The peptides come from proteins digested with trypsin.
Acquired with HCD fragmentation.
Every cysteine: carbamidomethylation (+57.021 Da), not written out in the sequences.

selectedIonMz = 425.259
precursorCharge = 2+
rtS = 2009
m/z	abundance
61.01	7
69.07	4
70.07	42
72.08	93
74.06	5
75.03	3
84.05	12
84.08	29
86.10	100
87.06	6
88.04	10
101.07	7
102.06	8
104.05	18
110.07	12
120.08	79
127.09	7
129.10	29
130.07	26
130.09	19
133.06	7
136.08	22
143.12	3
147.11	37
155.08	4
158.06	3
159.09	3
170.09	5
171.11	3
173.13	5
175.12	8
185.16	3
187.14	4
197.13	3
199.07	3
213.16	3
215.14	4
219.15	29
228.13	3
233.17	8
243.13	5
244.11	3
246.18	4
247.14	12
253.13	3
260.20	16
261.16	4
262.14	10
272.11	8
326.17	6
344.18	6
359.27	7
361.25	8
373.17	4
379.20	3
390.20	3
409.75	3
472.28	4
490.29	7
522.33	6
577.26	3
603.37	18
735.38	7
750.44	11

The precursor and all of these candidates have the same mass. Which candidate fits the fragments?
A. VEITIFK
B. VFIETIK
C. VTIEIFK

Candidate B, VFIETIK. How many b and y ions match? 2 for A, 7 for B and 2 for C.

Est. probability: 99%
Peak annotations: 72.08 -> imm V | 74.06 -> imm T | 84.05 -> imm E-H2O | 84.08 -> imm K-NH3 | 86.10 -> imm L/I | 102.06 -> imm E | 120.08 -> imm F | 129.10 -> y1-H2O | 130.09 -> y1-NH3 | 147.11 -> y1 | 187.14 -> int TI-CO | 197.13 -> int TI-H2O | 215.14 -> int TI | 219.15 -> a2 | 233.17 -> int FI-CO | 243.13 -> int IE | 247.14 -> b2 | 260.20 -> y2 | 261.16 -> int FI | 326.17 -> int IET-H2O | 344.18 -> int IET | 361.25 -> y3 | 390.20 -> int FIE | 472.28 -> y4-H2O | 490.29 -> y4 | 603.37 -> y5 | 750.44 -> y6